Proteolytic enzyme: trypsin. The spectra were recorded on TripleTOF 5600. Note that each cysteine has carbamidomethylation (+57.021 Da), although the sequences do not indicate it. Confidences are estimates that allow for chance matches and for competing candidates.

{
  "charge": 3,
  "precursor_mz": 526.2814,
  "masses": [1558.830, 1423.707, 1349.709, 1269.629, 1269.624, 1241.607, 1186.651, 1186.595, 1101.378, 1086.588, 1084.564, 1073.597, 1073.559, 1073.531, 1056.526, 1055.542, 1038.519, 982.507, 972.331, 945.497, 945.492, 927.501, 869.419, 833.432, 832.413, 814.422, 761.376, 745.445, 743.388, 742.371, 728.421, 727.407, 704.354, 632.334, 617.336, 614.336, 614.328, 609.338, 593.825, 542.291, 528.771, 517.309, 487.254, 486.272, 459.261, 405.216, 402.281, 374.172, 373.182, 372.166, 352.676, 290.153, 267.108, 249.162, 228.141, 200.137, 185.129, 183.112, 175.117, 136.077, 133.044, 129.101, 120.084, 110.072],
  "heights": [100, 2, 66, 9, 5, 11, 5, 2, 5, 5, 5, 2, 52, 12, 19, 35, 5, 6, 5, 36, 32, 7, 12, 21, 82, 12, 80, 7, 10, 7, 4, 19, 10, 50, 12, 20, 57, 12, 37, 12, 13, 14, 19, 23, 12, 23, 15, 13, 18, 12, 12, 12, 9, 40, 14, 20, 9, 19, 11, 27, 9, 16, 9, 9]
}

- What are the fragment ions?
  y1 175.117; y3 402.281; y4 517.309; y6 761.376; y7 832.413; y9 1073.559; y10 1186.651; y10^2 593.825; y11 1349.709; b5 632.334; b8 945.497; y7-H2O 814.422; y9-H2O 1055.542; y9-NH3 1056.526; y9-NH3^2 528.771; b3-H2O 373.182; b3-NH3 374.172; b4-H2O 486.272; b4-NH3 487.254; b5-H2O 614.328; b6-H2O 727.407; b8-H2O 927.501; a2 200.137; LA internal 185.129; imm. Y 136.077

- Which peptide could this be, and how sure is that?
  QVYIQLAEDDKVR (prob. 0.99)

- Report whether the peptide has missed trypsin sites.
  The sequence shows 1: after K11.